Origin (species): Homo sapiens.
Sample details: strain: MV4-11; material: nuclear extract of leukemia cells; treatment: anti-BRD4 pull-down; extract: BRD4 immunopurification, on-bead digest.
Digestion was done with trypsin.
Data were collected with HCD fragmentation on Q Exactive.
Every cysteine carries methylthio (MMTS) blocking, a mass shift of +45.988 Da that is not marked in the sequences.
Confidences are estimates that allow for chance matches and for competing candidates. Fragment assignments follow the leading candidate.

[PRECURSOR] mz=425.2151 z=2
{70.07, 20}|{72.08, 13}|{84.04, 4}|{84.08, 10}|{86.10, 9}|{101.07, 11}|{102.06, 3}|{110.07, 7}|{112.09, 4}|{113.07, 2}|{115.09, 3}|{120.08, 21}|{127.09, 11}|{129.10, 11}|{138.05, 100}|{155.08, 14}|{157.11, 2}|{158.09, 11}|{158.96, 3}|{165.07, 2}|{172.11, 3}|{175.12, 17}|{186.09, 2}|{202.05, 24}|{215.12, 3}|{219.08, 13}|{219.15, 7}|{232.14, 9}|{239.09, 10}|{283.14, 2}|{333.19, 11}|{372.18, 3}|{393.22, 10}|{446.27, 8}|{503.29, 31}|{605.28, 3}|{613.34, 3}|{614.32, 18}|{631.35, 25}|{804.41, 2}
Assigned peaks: {"y1": 175.12, "y2": 232.14, "y3": 333.19, "y4": 446.27, "y5": 503.29, "y6": 631.35, "b2": 219.08, "y1-H2O": 157.11, "y1-NH3": 158.09, "y2-NH3": 215.12, "y6-H2O": 613.34, "y6-NH3": 614.32, "b2-CH4SO": 155.08, "b3-CH4SO": 283.14, "precursor-CH4SO 2+": 393.22, "imm(Q-NH3)": 84.04, "imm(L/I)": 86.10, "imm(Q)": 101.07, "imm(R-NH3)": 112.09}
Ranked matches:
- AM[+15.9949]QGLTGR - 99%
Modifications: oxidation on M2
Calculated monoisotopic mass: 848.4174 Da
Bond coverage: 6 of 7
Organism: Homo sapiens
Precursor neutral mass: 848.416 Da
Order not fixed by the main ion series: A1-M2